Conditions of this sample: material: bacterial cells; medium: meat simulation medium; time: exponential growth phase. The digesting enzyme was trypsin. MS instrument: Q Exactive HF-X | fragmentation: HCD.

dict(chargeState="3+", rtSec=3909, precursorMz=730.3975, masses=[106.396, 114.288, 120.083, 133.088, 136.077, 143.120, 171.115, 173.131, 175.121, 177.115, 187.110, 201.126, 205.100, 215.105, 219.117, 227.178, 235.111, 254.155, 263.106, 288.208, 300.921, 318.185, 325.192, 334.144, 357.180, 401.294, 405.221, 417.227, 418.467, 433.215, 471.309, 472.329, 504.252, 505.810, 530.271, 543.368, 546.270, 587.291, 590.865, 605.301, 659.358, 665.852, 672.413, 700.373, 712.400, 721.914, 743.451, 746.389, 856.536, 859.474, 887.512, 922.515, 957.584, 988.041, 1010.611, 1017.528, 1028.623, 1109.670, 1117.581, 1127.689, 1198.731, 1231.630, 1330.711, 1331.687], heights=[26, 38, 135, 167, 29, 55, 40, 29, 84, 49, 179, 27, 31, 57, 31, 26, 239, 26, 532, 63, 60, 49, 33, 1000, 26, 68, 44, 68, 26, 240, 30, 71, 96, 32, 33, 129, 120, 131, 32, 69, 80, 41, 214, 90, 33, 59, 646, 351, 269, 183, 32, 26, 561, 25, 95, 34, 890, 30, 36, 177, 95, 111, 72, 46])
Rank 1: DVFTLIHGSFNVLSLENQR
Posterior probability: 0.90
Modifications: none; Chemical formula: C98H153N27O30; Calculated monoisotopic mass: 2188.1277 Da; Share of listed intensity explained: 17%; Cleavages seen: 9 of 18; Observed mass: 2188.171 Da; Stretches of unproven order: D1-V2, F3-F10, N17-Q18
Interpreted peaks: imm(F) 120.083; y1 175.121; a2 187.110; b2 215.105; y3 417.227; y4 546.270; y5 659.358; b12^2+ 665.852; y6 746.389; y7 859.474; y17^2+ 988.041; b10 1117.581; b11 1231.630
Probably co-isolated: DFAVATIAEAAILR/2 at m/z 730.92, with b2 263.106; y2 288.208; b3 334.144; y3 401.294; b4 433.215; y4 472.329; b5 504.252; y5 543.368; b6 605.301; y6 672.413; y7 743.451; y8 856.536; y9 957.584; y10 1028.623; y11 1127.689; y12 1198.731